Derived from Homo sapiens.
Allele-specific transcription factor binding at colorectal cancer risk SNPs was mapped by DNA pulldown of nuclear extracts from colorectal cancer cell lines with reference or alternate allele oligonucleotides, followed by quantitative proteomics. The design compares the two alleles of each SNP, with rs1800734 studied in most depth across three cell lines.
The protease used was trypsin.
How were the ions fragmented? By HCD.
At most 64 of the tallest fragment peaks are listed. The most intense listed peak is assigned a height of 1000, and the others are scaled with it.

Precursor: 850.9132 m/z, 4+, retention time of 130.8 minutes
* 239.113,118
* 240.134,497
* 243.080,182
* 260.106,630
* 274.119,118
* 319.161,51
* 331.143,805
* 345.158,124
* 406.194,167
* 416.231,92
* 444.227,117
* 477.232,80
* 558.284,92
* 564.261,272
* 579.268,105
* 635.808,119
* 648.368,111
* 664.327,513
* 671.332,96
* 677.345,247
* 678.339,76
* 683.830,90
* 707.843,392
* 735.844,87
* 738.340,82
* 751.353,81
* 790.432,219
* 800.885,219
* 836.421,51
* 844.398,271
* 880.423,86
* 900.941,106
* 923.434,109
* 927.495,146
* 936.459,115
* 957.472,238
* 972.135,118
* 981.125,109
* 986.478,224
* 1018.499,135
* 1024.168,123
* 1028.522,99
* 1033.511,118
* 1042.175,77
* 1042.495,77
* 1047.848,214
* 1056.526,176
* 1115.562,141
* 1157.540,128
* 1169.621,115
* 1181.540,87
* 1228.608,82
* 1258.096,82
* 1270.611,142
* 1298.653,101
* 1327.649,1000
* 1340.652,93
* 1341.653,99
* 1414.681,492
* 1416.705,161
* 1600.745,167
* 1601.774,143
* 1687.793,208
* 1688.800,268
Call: VC(cam)ALGGSK(carb)AHDGGIYAISWSPDSTHLLSASGDK, firm, 98%
Cleavages seen: 18 of 32
Measured neutral mass: 3399.624 Da
Fragment assignments: 319.161 = y3; 406.194 = y4; 477.232 = y5; 564.261 = y6; 677.345 = y7; 790.432 = y8; 927.495 = y9; 1115.562 = y11; 558.284 = y11 2+; 1327.649 = y13; 664.327 = y13 2+; 1414.681 = y14; 707.843 = y14 2+; 1687.793 = y16; 844.398 = y16 2+; 936.459 = y18 2+; 986.478 = y29 3+; 1024.168 = y30 3+; 1047.848 = y31 3+; 260.106 = b2; 331.143 = b3; 444.227 = b4; 683.830 = b14 2+; 1600.745 = b16; 800.885 = b16 2+; 900.941 = b18 2+; 274.119 = y6-NH3 2+; 416.231 = a4; 239.113 = internal TH; 345.158 = internal C(cam)AL; 1688.800 = y16 isotope